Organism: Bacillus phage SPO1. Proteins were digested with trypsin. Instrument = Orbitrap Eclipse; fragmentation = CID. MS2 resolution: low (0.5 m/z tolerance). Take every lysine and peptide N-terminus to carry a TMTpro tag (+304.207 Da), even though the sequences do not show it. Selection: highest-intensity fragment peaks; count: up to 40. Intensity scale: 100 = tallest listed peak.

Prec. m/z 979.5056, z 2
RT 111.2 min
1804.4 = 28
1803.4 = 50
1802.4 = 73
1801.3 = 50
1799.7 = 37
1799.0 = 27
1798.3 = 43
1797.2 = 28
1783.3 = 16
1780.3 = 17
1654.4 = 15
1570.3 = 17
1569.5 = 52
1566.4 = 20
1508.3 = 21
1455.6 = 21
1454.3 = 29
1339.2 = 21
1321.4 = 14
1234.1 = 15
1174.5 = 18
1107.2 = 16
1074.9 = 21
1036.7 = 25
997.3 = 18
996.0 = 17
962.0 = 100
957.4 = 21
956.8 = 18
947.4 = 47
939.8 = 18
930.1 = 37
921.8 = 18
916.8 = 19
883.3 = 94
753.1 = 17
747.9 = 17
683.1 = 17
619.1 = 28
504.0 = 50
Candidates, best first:
* SYQAEILTEDDTIR, probability 0.99
PTMs: only the fixed ones
Elemental formula: C78[13C]7H137N19[15N]2O31
Calculated mass: 1956.9965 Da
Backbone bonds with an ion: 8 of 13
Source protein: Gp17.2 (17.2, B6V2R6)
Taxon: Bacillus phage
Neutral mass: 1956.997 Da
Residues the ladder does not order: Y2-Q3, A4-E5, L7-T8, T12-R14
Assignments: 504.0 is y4, 619.1 is y5, 683.1 is b3, 747.9 is y6, 883.3 is b5, 962.0 is y8, 1321.4 is b9-H2O, 1339.2 is b9, 1454.3 is b10, 1566.4 is y13, 1569.5 is b11, 1570.3 is b11 isotope